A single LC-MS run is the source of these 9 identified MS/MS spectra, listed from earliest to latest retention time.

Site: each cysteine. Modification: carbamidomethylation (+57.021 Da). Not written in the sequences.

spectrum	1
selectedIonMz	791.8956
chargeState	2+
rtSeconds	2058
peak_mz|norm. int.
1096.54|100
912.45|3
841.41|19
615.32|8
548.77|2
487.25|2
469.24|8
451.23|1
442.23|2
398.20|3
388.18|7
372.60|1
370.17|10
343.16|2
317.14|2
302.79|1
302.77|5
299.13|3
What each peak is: 615.32 -> y7+, 841.41 -> y9+ +PE, 912.45 -> y10+ +A, 1096.54 -> y12+ +PS, 548.77 -> y12++, 317.14 -> b4+, 388.18 -> b5+ +A, 487.25 -> b6+ +V, 299.13 -> b4-H2O+, 370.17 -> b5-H2O+, 469.24 -> b6-H2O+
Match: ASGTAVPSAPEPAGGTGR (prob. 90%)
Molecular formula: C65H107N21O25; Calculated mass: 1581.7747 Da; Precursor mass error: +1.2 ppm; Measured neutral mass: 1581.777 Da; Stretches of unproven order: A1-T4, P7-S8, P10-E11, P12-R18

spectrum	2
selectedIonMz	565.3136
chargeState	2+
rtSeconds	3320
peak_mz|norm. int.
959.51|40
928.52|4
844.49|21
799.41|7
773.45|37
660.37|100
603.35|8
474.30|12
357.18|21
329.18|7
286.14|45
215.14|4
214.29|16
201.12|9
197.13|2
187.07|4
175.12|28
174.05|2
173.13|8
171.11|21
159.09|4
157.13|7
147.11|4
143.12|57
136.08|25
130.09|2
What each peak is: 175.12 -> y1+ +R, 474.30 -> y4+ +VTV, 603.35 -> y5+ +E, 660.37 -> y6+ +G, 773.45 -> y7+ +I, 844.49 -> y8+ +A, 959.51 -> y9+ +D, 171.11 -> b2+ +GI, 286.14 -> b3+ +D, 357.18 -> b4+ +A, 143.12 -> a2+, 329.18 -> a4+, 173.13 -> internal VT-CO, 187.07 -> internal DA, 201.12 -> internal VT
Match: GIDAIGEVTVR (prob. 99%)
Molecular formula: C48H84N14O17; Calculated mass: 1128.6139 Da; Precursor mass error: -1.1 ppm; Measured neutral mass: 1128.613 Da; Stretches of unproven order: G1-I2, V8-V10

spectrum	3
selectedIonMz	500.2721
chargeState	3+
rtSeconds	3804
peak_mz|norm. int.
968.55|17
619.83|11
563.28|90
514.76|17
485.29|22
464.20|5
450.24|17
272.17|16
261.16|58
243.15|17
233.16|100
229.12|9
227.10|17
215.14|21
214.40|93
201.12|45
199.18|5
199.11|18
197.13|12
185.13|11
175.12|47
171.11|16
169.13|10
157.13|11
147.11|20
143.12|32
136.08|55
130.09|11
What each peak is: 175.12 -> y1+ +R, 272.17 -> y2+ +P, 485.29 -> y4+ +GR, 243.15 -> y4++, 450.24 -> y8++, 514.76 -> y9++ +E, 563.28 -> y10++ +P, 619.83 -> y11++ +L, 261.16 -> b2+ +LF, 233.16 -> a2+, 143.12 -> internal GI-CO, 171.11 -> internal GI, 199.11 -> internal PE-CO, 227.10 -> internal PE
Match: LFLPEGIEDGRPR (prob. 99%)
Molecular formula: C67H107N19O20; Calculated mass: 1497.7940 Da; Precursor mass error: +0.3 ppm; Measured neutral mass: 1497.794 Da; Stretches of unproven order: L1-F2, G6-D9, G10-R11

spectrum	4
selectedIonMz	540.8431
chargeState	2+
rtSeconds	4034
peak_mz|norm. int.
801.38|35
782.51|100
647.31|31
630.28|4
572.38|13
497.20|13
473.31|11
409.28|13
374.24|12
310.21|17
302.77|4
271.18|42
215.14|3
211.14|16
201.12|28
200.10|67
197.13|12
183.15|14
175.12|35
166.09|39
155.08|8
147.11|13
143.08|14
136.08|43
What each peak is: 147.11 -> y1+ +K, 374.24 -> y4+ +LGG, 473.31 -> y5+ +V, 572.38 -> y6+ +V, 782.51 -> y8+ +PL, 143.08 -> b2+ +AA, 200.10 -> b3+ +G, 310.21 -> internal VPL, 409.28 -> internal VPLV
Match: AAGVPLVVLGGK (prob. 99%)
Molecular formula: C50H89N13O13; Calculated mass: 1079.6703 Da; Precursor mass error: +1.3 ppm; Measured neutral mass: 1079.672 Da; Stretches of unproven order: P5-L6, L9-G11

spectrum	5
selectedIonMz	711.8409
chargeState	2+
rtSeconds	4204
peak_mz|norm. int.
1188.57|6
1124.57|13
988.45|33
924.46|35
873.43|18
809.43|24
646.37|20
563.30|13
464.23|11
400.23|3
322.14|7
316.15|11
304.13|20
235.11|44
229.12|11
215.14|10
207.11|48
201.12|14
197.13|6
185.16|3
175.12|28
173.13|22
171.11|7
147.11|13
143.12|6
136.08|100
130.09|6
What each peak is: 175.12 -> y1+ +R, 464.23 -> y4+ +AM(+15.99)A, 563.30 -> y5+ +V, 873.43 -> y7+ +YF, 988.45 -> y8+ +D, 1188.57 -> y10+ +SL, 235.11 -> b2+ +YA, 322.14 -> b3+ +S, 400.23 -> y4-CH4SO+, 646.37 -> y6-CH4SO+, 809.43 -> y7-CH4SO+, 924.46 -> y8-CH4SO+, 1124.57 -> y10-CH4SO+, 304.13 -> b3-H2O+, 207.11 -> a2+, 143.12 -> internal VA-CO, 171.11 -> internal VA, 173.13 -> internal SL-CO, 201.12 -> internal SL, 229.12 -> internal LD, 316.15 -> internal SLD, 136.08 -> Imm-Y
Match: YASLDYFVAM(+15.99)AR (prob. 99%)
Molecular formula: C65H95N15O19S; Calculated mass: 1421.6649 Da; Precursor mass error: +1.6 ppm; Measured neutral mass: 1421.667 Da; Stretches of unproven order: Y1-A2, Y6-F7, A9-A11

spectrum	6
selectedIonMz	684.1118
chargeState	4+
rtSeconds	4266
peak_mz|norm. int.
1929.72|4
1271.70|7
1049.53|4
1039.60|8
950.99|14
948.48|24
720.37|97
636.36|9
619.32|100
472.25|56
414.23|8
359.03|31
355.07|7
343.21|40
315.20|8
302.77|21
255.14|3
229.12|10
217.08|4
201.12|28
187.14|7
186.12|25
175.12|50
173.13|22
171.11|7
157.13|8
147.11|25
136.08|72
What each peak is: 175.12 -> y1+ +R, 343.21 -> y3+ +AP, 472.25 -> y4+ +E, 619.32 -> y5+ +F, 720.37 -> y6+ +T, 948.48 -> y8+ +DL, 1049.53 -> y9+ +T, 186.12 -> b2+ +GK, 414.23 -> b4+ +LD, 1271.70 -> b12+, 636.36 -> b12++, 950.99 -> b19++, 255.14 -> y2-NH3+, 201.12 -> internal LD-CO, 217.08 -> internal TD, 229.12 -> internal LD, 136.08 -> Imm-Y
Match: GKLDGYALRVPTPTGSATDLTFEAPR (prob. 90%)
Molecular formula: C121H193N33O39; Calculated mass: 2732.4133 Da; Precursor mass error: +1.7 ppm; Measured neutral mass: 2732.418 Da; Stretches of unproven order: G1-K2, L3-D4, G5-T12, P13-A17, A24-P25

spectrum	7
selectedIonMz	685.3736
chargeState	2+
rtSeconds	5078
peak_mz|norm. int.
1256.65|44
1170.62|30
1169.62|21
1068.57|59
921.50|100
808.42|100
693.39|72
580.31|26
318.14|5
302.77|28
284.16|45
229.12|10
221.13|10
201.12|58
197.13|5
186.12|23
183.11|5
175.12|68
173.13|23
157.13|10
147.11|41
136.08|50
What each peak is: 175.12 -> y1+ +R, 580.31 -> y4+ +YLE, 693.39 -> y5+ +I, 808.42 -> y6+ +D, 921.50 -> y7+ +L, 1068.57 -> y8+ +F, 1169.62 -> y9+ +T, 1256.65 -> y10+ +S, 201.12 -> b2+ +IS, 183.11 -> b2-H2O+, 284.16 -> b3-H2O+, 173.13 -> a2+, 229.12 -> internal LD, 136.08 -> Imm-Y, 1170.62 -> y9+ 13C
Match: ISTFLDIYLER (prob. 99%)
Molecular formula: C64H100N14O19; Calculated mass: 1368.7289 Da; Precursor mass error: +2.7 ppm; Measured neutral mass: 1368.733 Da; Stretches of unproven order: Y8-E10

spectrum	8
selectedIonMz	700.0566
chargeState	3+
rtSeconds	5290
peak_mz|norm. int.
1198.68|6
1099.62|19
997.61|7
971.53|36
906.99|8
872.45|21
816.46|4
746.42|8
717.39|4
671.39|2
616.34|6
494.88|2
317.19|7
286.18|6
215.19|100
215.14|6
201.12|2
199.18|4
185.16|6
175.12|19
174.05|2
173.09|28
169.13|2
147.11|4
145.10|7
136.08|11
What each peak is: 175.12 -> y1+ +R, 317.19 -> y3+ +AA, 616.34 -> y6+ +LAD, 872.45 -> y8+ +QQ, 971.53 -> y9+ +V, 1099.62 -> y10+ +K, 1198.68 -> y11+ +V, 906.99 -> y17++, 173.09 -> b2+ +TA, 286.18 -> b3+ +L, 145.10 -> a2+, 215.14 -> internal LT
Match: TALTLEEAAVKVQQLADAAR (prob. 90%)
Molecular formula: C90H156N26O31; Calculated mass: 2097.1430 Da; Precursor mass error: +2.4 ppm; Measured neutral mass: 2097.148 Da; Stretches of unproven order: T1-A2, T4-A9, L15-D17

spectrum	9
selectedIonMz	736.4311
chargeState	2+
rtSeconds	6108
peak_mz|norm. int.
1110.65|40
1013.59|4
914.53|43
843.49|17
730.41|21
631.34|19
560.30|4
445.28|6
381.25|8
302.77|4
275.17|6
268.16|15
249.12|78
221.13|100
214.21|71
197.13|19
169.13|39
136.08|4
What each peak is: 275.17 -> y2+ +QK, 445.28 -> y4+ +AV, 560.30 -> b5+, 631.34 -> b6+ +A, 730.41 -> b7+ +V
Match: ARGM(+15.99)KAVSPLAVQK (prob. 90%)
Molecular formula: C63H114N20O18S; Calculated mass: 1470.8341 Da; Precursor mass error: +9.2 ppm; Measured neutral mass: 1470.848 Da; Stretches of unproven order: A1-K5, S8-L10, A11-V12, Q13-K14

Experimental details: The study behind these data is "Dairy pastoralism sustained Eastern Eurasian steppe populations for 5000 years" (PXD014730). Sample details: organism: Homo sapiens (ancient); material: dental calculus; extract: demineralized, SP3 protein extraction. Protease used: trypsin. Data were collected on Q Exactive.